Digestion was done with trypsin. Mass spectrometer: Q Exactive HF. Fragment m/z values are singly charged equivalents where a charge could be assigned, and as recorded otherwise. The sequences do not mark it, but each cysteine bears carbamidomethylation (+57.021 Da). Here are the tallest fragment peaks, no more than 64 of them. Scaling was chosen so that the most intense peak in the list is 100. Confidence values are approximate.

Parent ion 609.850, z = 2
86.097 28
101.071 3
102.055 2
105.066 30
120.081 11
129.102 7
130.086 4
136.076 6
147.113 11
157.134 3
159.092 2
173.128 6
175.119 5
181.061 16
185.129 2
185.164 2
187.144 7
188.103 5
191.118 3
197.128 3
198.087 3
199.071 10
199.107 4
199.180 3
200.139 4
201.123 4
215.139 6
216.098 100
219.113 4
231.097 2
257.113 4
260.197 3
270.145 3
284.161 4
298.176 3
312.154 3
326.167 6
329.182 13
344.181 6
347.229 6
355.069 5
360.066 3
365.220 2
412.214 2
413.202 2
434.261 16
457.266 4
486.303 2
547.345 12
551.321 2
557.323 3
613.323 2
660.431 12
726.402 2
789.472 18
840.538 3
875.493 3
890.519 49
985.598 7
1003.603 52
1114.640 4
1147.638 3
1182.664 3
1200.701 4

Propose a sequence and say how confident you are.
SQLTEIISSIK
ID confidence: 99%

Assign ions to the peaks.
147.113 y1; 260.197 y2; 347.229 y3; 434.261 y4; 547.345 y5; 660.431 y6; 789.472 y7; 890.519 y8; 1003.603 y9; 216.098 b2; 329.182 b3; 129.102 y1-H2O; 130.086 y1-NH3; 985.598 y9-H2O; 1114.640 y10-NH3; 198.087 b2-H2O; 199.071 b2-NH3; 312.154 b3-NH3; 413.202 b4-NH3; 188.103 a2; 173.128 int(IS-CO); 187.144 int(LT-CO); 197.128 int(LT-H2O); 201.123 int(IS); 215.139 int(LT); 231.097 int(TE); 344.181 int(LTE); 457.266 int(LTEI); 86.097 immonium L/I; 101.071 immonium Q; 102.055 immonium E